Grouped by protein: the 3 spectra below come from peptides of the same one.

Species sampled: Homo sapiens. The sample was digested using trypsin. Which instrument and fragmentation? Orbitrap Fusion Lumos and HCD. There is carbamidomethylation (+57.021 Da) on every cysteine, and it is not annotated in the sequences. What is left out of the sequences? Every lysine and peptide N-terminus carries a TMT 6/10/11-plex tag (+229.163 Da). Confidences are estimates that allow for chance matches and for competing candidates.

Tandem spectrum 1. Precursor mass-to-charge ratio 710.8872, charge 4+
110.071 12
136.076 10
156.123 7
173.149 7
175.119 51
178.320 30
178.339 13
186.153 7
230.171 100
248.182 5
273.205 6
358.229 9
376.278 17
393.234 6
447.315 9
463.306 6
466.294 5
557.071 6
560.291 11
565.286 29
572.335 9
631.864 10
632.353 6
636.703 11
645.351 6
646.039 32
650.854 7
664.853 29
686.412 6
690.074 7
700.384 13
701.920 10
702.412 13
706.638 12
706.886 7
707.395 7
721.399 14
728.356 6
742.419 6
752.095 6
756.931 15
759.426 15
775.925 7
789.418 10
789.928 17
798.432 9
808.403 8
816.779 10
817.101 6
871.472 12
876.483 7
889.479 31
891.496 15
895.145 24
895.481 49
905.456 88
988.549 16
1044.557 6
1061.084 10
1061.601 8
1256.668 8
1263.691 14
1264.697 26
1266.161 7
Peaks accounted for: 230.171: intact tag; 905.456: y8+; 175.119: y1+; 646.039: b10+++; 889.479: b17+++; 565.286: b3+; 664.853: b7++; 789.928: b9++; 759.426: y15+++; 756.931: y11++; 721.399: b8++; 700.384: y10++; 110.071: imm H; 706.638: parent-NH3++++; 816.779: y17+++; 136.076: imm Y; 631.864: y9++; 808.403: y7+; 706.886: parent-NH3++++ isotope; 393.234: b1+; 728.356: b4+
Ranking:
  YGDYNKEIHKPGYLANDR | 99%

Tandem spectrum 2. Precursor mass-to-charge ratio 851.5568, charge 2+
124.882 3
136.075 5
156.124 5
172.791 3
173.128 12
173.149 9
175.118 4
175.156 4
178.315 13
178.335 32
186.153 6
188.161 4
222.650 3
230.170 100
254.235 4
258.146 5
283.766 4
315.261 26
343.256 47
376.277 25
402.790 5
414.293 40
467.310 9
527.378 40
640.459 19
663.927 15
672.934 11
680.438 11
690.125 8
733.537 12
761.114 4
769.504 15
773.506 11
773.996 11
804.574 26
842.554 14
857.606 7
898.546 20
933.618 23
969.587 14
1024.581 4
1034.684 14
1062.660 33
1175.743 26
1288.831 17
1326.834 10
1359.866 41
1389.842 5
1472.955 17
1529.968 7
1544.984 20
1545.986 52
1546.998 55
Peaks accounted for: 230.170: intact tag; 343.256: b1+; 1359.866: y8+; 414.293: b2+; 527.378: b3+; 1062.660: y5+; 315.261: a1+; 1175.743: y6+; 804.574: y3+; 376.277: y1+; 933.618: y4+; 898.546: b6+; 640.459: b4+; 1288.831: y7+; 663.927: b8++; 769.504: b5+; 842.554: parent-H2O++; 969.587: b7+; 733.537: y2+; 680.438: y8++; 1326.834: b8+; 467.310: y4++
Ranking:
  IALLEEAKK | 99%

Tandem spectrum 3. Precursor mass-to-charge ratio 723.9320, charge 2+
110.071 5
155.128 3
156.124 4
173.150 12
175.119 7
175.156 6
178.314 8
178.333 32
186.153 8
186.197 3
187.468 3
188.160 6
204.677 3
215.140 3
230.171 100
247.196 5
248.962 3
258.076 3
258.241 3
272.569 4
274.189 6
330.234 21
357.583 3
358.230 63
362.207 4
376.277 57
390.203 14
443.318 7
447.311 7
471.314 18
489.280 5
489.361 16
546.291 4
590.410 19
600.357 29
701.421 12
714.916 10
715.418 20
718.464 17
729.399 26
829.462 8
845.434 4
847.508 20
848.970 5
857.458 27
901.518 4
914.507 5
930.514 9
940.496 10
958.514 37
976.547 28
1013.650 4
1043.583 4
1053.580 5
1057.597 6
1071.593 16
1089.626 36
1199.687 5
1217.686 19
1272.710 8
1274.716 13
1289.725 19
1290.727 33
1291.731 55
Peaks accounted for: 230.171: intact tag; 358.230: b1+; 376.277: y1+; 958.514: b6+; 600.357: b3+; 976.547: y6+; 857.458: b5+; 729.399: b4+; 330.234: a1+; 715.418: parent-NH3++; 847.508: y5+; 590.410: y3+; 471.314: b2+; 718.464: y4+; 489.361: y2+; 1071.593: b7+; 940.496: b6-H2O+; 930.514: a6+; 829.462: a5+; 443.318: a2+; 1053.580: b7-H2O+; 215.140: int(TI)
Ranking:
  QIEEQTIK | 99%

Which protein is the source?
Radixin (RDX, P35241).

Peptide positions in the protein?
YGDYNKEIHKPGYLANDR (134-151), QIEEQTIK (353-360), IALLEEAKK (428-436).

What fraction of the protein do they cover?
Of 583 residues, they cover 35 (6%).